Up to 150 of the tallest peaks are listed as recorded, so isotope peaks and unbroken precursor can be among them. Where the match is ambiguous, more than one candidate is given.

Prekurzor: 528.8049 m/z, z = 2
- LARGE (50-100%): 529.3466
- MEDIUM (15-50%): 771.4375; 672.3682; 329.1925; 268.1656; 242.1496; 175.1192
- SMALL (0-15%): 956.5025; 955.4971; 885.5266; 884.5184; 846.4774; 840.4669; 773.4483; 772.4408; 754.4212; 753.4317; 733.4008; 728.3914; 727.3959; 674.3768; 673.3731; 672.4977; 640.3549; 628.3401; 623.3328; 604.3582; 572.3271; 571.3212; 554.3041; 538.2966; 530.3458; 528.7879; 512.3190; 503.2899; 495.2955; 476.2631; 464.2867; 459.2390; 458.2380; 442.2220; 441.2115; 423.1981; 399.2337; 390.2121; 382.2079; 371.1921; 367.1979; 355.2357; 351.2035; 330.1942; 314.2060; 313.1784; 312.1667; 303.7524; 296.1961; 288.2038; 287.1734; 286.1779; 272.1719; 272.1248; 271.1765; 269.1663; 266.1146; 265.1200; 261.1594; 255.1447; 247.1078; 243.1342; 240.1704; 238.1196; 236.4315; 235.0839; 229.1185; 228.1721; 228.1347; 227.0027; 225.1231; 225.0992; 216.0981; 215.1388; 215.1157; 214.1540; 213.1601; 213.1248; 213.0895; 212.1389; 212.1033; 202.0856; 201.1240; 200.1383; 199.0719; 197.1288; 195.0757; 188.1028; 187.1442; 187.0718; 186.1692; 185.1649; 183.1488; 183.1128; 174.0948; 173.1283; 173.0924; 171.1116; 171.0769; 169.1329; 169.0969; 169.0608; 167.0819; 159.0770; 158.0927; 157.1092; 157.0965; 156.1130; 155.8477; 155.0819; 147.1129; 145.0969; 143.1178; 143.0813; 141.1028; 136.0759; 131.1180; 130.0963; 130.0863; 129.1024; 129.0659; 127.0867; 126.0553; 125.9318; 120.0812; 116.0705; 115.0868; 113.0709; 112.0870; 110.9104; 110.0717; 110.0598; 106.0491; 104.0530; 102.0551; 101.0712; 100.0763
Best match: ATIVTIEGPR
Conf.: very strong
Could also be: none
Modifications: none
Theoretical neutral mass: 1055.5975 Da
Precursor error: -2.1 ppm
Intensity explained: 49%
Organism: Drosophila melanogaster
Order taken from the database: A1-T2
Peak annotations: 102.0551 imm E, 112.0870 imm R-NH3, 145.0969 a2, 155.0819 b2-H2O, 157.1092 y1-H2O, 158.0927 y1-NH3, 159.0770 internal EG-CO, 169.0608 internal EG-H2O, 173.0924 b2, 173.1283 internal VT-CO, 174.0948 b2 isotope, 175.1192 y1, 183.1128 internal VT-H2O, 185.1649 internal IV-CO, 186.1692 internal IV-CO isotope, 187.0718 internal EG, 187.1442 internal TI-CO, 197.1288 internal TI-H2O, 201.1240 internal VT, 213.1601 internal IV, 215.1388 internal TI, 225.1231 internal IE-H2O, 243.1342 internal IE, 255.1447 y2-NH3, 268.1656 b3-H2O, 269.1663 b3-H2O isotope, 272.1719 y2, 286.1779 b3, 296.1961 internal TIV-H2O, 312.1667 y3-NH3, 314.2060 internal TIV, 329.1925 y3, 330.1942 y3 isotope, 441.2115 y4-NH3, 458.2380 y4, 459.2390 y4 isotope, 571.3212 y5, 572.3271 y5 isotope, 672.3682 y6, 673.3731 y6 isotope, 674.3768 y6 2nd isotope, 753.4317 y7-H2O, 771.4375 y7, 772.4408 y7 isotope, 773.4483 y7 2nd isotope, 884.5184 y8, 885.5266 y8 isotope

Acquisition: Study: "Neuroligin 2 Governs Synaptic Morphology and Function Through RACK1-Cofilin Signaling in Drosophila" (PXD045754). Species sampled: Drosophila melanogaster. The sample: extract: affinity pull-down. Digested with trypsin. Instrument: Q Exactive; fragmentation: HCD.